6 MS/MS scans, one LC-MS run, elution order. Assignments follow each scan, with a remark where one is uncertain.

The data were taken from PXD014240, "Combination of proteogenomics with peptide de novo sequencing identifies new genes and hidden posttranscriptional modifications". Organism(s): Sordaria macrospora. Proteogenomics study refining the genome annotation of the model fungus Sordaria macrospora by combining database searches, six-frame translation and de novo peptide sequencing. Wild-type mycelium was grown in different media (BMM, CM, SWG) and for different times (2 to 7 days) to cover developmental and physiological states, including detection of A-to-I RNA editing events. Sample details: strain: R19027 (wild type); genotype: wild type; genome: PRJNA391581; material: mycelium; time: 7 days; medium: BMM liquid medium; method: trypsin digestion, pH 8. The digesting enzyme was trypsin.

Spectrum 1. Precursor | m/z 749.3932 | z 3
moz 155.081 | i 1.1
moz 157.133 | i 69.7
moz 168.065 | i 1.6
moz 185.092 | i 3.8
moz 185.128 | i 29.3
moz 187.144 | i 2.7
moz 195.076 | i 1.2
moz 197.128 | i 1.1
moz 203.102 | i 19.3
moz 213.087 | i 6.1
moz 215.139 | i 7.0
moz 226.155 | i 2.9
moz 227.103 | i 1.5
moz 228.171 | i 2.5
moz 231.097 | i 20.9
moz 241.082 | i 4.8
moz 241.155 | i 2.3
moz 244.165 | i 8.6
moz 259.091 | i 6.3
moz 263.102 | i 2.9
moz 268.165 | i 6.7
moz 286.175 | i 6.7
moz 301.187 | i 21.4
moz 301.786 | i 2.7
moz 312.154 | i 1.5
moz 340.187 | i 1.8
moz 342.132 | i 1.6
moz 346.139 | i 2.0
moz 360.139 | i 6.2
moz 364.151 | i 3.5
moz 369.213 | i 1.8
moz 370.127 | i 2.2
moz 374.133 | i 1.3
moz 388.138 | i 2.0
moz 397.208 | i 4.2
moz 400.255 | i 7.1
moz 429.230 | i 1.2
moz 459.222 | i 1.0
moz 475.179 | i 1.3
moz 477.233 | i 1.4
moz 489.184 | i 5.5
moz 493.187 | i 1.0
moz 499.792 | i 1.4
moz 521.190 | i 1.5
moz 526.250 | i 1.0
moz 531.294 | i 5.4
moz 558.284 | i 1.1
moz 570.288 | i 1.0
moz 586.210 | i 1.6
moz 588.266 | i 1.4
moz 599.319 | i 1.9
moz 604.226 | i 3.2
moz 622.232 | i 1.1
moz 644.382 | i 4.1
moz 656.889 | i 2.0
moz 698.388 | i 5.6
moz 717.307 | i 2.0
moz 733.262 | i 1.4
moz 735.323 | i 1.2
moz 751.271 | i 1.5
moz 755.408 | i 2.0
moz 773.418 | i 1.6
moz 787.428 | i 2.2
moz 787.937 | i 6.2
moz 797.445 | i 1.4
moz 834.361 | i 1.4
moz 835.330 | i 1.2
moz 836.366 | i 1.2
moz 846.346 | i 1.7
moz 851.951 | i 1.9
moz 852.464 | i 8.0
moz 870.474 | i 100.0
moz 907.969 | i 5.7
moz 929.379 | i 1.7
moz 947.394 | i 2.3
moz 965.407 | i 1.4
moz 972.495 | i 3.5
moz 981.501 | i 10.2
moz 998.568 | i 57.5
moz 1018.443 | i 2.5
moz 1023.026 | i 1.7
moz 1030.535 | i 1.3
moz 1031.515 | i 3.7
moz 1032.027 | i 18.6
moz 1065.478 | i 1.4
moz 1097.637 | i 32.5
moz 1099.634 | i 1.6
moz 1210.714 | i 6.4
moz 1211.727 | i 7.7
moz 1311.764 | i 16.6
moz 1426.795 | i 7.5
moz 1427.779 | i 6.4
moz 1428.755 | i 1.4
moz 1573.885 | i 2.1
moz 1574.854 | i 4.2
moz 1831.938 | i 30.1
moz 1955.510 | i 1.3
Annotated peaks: y2 +PK (244.17); y3 +G (301.19); y4 +V (400.26); y5 +M (531.29); y6 +L (644.38); y7 +E (773.42); y8 +P (870.47); y9 +K (998.57); y9^2+ (499.79); y10 +V (1097.64); y11 +L (1210.71); y12 +T (1311.76); y13 +D (1426.80); y14 +F (1573.89); y14^2+ (787.43); y15^2+ +E (851.95); y16 +E (1831.94); y18^2+ +TE (1031.52); b2 +AL (185.13); b3 +T (286.18); y2-H2O (226.16); y7-H2O (755.41); y8-H2O (852.46); y16-NH3^2+ (907.97); y17-NH3^2+ (972.50); b3-H2O (268.17); b4-H2O (397.21); b5-H2O (526.25); b9-H2O (1018.44); a2 (157.13); int GP (155.08); int LT-CO (187.14); int LT-H2O (197.13); int TE-CO (203.10); int TE-H2O (213.09); int LT (215.14); int PE (227.10); int VK (228.17); int TE (231.10); int EE-H2O (241.08); int EE (259.09); int FD (263.10); int PEL (340.19); int FDT-H2O (346.14); int TEE (360.14); int FDT (364.15); int FDTL (477.23); int TEEE (489.18); int EEFD (521.19); y11 M+1 (1211.73)
Rank 1: ALTEEEFDTLVKPELMVGPK 99%
Intensity explained: 83%
Bond coverage: 17 of 19

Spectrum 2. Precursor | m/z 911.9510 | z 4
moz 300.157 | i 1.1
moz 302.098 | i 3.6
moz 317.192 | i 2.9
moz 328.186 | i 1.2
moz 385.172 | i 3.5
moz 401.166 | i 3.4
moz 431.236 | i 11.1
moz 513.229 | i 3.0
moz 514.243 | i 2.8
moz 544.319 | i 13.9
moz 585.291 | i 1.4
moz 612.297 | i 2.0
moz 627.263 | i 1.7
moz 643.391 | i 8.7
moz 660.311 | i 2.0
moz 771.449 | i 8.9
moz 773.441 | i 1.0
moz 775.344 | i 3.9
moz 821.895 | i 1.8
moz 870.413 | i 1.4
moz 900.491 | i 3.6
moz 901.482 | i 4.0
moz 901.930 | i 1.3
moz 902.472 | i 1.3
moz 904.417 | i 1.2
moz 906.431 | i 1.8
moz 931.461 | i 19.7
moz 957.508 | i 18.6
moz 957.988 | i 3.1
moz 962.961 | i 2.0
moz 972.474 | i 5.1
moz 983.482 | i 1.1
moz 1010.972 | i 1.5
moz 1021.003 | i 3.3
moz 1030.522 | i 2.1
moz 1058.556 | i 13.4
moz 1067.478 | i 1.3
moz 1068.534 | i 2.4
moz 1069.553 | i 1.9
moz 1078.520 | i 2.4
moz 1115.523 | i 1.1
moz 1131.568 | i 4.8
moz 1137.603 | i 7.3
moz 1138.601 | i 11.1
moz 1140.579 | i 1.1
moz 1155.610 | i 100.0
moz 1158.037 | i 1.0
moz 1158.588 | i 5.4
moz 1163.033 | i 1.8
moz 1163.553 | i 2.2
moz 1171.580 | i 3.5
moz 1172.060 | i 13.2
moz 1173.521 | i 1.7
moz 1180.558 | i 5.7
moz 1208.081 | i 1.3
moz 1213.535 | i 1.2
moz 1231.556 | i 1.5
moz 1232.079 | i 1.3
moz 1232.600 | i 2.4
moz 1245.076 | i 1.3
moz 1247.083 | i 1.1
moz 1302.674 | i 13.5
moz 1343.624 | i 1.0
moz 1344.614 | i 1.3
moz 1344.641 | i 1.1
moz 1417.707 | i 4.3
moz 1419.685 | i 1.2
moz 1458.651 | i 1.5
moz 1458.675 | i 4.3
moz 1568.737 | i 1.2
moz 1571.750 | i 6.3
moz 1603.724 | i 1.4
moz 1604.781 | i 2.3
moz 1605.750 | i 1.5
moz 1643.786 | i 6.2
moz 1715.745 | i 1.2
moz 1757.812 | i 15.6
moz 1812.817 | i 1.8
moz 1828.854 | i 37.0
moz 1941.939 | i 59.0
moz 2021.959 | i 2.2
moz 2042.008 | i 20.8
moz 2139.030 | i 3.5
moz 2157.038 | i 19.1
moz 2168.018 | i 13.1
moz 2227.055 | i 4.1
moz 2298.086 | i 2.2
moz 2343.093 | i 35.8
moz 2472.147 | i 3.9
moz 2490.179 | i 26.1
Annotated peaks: y3 +AAR (317.19); y4 +N (431.24); y5 +I (544.32); y6 +V (643.39); y7 +Q (771.45); y8 +E (900.49); y9 +G (957.51); y10 +T (1058.56); y11 +P (1155.61); y12 +F (1302.67); y13 +D (1417.71); b6 (660.31); b7 +D (775.34); b10 +SRL (1131.57); b12 +PD (1343.62); b13 +D (1458.68); b14 +L (1571.75); b15^2+ +A (821.90); b16 +D (1757.81); b17 +A (1828.85); b18 +L (1941.94); b19^2+ +V (1021.00); b20^2+ +D (1078.52); b21 +A (2227.06); b23^2+ +DF (1245.08); y11-H2O (1137.60); y30-H2O^2+ (1605.75); b16-H2O^2+ (870.41); b18-NH3^2+ (962.96); b20-NH3 (2139.03); b22-NH3^2+ (1163.03); b23-NH3 (2472.15); int DLA (300.16); int DAD (302.10); int LVD (328.19); int PTGE (385.17); int VDAD (401.17); int PTGEQ (513.23); int PTGEQV (612.30); int PDDLAD (627.26); y11-H2O M+1 (1138.60)
Rank 1: KVTSEDDSRLPDDLADALVDADFPTGEQVINAAR picked at isotope +1 99%
Intensity explained: 63%
Bond coverage: 23 of 33

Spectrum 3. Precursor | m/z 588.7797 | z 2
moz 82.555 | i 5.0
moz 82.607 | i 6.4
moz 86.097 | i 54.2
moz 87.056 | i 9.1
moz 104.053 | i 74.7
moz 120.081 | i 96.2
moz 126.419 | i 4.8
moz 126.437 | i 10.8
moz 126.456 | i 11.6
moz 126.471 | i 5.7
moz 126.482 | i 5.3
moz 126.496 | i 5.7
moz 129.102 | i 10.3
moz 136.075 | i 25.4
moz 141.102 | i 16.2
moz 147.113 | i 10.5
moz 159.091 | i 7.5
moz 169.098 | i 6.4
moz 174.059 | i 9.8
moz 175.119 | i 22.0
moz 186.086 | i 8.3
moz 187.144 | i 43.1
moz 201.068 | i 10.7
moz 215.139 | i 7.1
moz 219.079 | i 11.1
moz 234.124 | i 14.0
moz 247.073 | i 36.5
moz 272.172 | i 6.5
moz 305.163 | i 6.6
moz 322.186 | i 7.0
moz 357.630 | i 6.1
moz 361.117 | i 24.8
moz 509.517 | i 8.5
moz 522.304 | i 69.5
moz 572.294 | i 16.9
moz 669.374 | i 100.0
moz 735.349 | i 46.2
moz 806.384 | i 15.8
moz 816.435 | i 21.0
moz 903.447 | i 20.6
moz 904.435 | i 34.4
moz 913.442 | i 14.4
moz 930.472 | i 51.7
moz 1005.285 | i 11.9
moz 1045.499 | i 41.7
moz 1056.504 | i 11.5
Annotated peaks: y1 +R (175.12); y2 +F (322.19); y4 +SL (522.30); y5 +F (669.37); y6 +F (816.44); y7 +N (930.47); y8 +D (1045.50); b2 +MD (247.07); b3 +N (361.12); y2-NH3 (305.16); y7-NH3 (913.44); a2 (219.08); immonium L/I (86.10); immonium N (87.06); immonium M (104.05); immonium F (120.08)
Rank 1: MDNFFSLFR 99%
Intensity explained: 61%
Bond coverage: 7 of 8

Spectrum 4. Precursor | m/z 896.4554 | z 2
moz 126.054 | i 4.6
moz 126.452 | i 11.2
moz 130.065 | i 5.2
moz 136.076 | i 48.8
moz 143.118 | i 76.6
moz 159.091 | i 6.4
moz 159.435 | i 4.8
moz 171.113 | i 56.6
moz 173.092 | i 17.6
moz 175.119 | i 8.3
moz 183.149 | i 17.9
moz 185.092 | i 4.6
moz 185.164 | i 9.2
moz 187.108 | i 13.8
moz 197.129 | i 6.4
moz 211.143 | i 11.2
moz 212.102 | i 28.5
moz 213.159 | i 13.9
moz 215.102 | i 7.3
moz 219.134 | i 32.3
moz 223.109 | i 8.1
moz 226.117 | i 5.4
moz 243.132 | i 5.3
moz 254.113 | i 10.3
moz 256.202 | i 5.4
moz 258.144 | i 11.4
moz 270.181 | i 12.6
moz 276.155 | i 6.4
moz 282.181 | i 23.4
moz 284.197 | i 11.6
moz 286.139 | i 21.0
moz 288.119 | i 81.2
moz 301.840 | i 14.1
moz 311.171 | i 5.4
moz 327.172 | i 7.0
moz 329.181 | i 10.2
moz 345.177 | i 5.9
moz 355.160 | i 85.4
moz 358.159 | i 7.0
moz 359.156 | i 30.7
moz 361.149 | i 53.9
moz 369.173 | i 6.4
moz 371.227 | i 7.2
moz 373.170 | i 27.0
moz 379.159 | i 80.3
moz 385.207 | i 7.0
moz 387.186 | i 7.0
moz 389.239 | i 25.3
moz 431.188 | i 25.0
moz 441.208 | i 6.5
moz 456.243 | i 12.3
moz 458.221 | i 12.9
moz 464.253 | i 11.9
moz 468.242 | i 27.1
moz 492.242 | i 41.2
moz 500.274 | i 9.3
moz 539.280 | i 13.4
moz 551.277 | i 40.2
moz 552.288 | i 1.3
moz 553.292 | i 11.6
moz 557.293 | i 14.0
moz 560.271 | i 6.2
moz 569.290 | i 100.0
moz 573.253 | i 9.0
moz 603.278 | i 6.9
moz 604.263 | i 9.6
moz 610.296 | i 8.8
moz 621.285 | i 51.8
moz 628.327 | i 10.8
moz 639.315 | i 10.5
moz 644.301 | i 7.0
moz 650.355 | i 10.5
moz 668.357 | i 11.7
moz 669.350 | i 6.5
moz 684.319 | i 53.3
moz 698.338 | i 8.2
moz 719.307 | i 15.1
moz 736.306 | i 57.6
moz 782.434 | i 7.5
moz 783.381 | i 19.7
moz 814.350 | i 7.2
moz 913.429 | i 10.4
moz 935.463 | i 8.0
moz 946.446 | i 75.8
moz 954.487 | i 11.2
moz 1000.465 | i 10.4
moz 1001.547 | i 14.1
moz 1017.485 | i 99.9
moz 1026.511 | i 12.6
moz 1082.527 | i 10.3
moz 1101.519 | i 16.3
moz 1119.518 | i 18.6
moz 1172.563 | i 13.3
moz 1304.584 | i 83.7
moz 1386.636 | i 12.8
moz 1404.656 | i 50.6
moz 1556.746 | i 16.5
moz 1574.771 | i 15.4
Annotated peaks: y2 +IS (219.13); y3 +G (276.16); y4 +L (389.24); b3 +YSQ (379.16); b4 +I (492.24); b5 +E (621.29); b6 +D (736.31); b8 +PL (946.45); b9 +A (1017.49); b12 +TAD (1304.58); y3-H2O (258.14); y4-H2O (371.23); b3-H2O (361.15); b5-H2O (603.28); b5-NH3 (604.26); b9-NH3 (1000.47); b13-NH3 (1386.64); b15-NH3 (1556.75); a2 (223.11); int VLG (270.18); int PLA (282.18); int LGI (284.20); int ADV (286.14); int TAD (288.12); int SQI-H2O (311.17); int SQI (329.18); int IED (358.16); int ATAD (359.16); int DVLG (385.21); int TADV (387.19); int SQIE (458.22); int PLATAD (569.29); immonium Y (136.08)
Rank 1: YSQIEDPLATADVLGIS 99%
Intensity explained: 51%
Bond coverage: 10 of 16

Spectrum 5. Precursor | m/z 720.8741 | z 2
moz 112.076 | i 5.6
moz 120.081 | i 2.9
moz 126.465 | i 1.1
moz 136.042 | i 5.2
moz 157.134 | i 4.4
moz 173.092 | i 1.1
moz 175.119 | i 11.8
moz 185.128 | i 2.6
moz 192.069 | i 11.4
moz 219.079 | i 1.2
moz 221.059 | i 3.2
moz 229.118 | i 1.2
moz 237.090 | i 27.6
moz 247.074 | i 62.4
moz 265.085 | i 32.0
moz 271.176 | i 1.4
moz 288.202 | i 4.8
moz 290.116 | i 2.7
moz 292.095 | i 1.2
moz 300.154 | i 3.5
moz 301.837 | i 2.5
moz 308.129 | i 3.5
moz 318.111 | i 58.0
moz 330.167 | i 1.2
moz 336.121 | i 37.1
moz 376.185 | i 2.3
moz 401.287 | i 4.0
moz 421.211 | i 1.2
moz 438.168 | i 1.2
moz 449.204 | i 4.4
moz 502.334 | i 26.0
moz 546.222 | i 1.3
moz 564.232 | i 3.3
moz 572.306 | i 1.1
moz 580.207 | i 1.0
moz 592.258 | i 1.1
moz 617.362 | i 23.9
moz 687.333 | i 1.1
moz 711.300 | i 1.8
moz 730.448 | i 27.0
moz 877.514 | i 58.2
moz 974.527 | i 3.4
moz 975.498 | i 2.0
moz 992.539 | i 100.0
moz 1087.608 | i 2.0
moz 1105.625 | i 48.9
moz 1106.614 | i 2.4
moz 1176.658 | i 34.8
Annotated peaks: y1 +R (175.12); y2 +I (288.20); y3 +L (401.29); y4 +T (502.33); y5 +D (617.36); y6 +I (730.45); y7 +F (877.51); y8 +D (992.54); y9 +L (1105.63); y10 +A (1176.66); b2 +M[Dioxidation]T (265.09); b3 +A (336.12); b4 +L (449.20); b5 +D (564.23); b6 +F (711.30); y2-NH3 (271.18); y8-H2O (974.53); y9-H2O (1087.61); b2-H2O (247.07); b3-H2O (318.11); b5-H2O (546.22); a1 (136.04); a2 (237.09); a3 (308.13); a4 (421.21); int AL-CO (157.13); int TA (173.09); int AL (185.13); int LD (229.12); int ALD (300.15); int IDT (330.17); int LDF (376.19); immonium F (120.08)
Rank 1: M[Dioxidation]TALDFIDTLIR 85%
Intensity explained: 94%
Bond coverage: 10 of 11

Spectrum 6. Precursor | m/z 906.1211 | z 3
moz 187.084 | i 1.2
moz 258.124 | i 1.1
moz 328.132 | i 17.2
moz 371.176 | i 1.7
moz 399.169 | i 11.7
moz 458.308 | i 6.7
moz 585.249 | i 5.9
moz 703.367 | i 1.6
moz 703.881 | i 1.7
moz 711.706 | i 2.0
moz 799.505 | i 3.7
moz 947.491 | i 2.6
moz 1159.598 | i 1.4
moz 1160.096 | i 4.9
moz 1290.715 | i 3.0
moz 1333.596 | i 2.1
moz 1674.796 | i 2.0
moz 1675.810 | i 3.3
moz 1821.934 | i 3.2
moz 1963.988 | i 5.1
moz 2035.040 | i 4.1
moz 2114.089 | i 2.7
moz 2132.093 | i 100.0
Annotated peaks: y4 (458.31); y7 +IID (799.51); y11 (1290.72); y12^2+ +D (703.37); y16 (1821.93); y18 +AA (1963.99); y19 +A (2035.04); y20 +P (2132.09); y21^2+ +W (1159.60); b3 +C[Pyro-carbamidomethyl]LA (328.13); b4 +A (399.17); b5 +W (585.25); y20-H2O (2114.09); a4 (371.18); int AW (258.12)
Rank 1: C[Pyro-carbamidomethyl]LAAWPAAASITDDRYGDIIDIAVR 40%